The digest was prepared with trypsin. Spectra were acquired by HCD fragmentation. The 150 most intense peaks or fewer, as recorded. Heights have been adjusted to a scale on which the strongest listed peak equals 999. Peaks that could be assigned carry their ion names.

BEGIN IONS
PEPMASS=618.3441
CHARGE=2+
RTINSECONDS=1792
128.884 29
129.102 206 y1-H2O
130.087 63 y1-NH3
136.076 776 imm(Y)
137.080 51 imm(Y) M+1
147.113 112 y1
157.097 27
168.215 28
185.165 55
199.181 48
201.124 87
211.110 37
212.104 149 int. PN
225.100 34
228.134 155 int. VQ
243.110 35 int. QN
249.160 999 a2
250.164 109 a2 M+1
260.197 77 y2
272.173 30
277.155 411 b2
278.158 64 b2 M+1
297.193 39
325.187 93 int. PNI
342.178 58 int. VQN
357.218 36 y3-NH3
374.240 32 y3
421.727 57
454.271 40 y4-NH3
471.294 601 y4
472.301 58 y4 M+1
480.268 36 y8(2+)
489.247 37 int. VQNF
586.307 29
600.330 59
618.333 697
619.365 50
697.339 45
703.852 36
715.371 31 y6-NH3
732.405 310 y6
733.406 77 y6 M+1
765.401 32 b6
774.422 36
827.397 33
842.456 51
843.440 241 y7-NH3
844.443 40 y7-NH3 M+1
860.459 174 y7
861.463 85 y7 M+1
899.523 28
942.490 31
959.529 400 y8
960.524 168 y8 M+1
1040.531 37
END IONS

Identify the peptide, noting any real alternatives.
YIVQNFPNIK
ID confidence: confident
Close rivals: none